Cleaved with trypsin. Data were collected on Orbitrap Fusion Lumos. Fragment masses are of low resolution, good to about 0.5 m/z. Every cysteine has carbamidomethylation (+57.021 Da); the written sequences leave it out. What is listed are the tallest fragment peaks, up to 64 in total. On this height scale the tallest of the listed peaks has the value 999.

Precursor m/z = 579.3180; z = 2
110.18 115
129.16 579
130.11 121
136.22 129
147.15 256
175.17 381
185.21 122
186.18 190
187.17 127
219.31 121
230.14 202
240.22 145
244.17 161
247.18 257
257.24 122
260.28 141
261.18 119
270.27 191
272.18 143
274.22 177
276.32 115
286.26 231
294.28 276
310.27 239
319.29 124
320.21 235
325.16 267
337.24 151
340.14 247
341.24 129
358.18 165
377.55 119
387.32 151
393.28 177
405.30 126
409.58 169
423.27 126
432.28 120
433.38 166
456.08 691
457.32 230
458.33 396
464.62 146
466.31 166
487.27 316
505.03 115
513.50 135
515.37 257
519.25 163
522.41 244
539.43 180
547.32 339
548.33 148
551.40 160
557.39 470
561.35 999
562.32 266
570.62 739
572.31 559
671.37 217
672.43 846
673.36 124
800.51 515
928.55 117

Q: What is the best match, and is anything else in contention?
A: NDQKDVAIVR
Est. probability: 99%

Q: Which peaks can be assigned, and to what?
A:
175.17  y1+
274.22  y2+
387.32  y3+
458.33  y4+
557.39  y5+
672.43  y6+
800.51  y7+
928.55  y8+
522.41  y9++
230.14  b2+
358.18  b3+
340.14  b3-H2O+
570.62  precursor-H2O++
673.36  y6+ iso1

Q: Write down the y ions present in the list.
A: y1, y2, y3, y4, y5, y6, y7, y8 and y9.

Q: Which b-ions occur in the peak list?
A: b2 and b3.

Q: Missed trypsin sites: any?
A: 1, C-terminal to K4.

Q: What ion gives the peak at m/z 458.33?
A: What appears at m/z 458.33 is y4+, namely the last 4 residues (AIVR), charge 1+.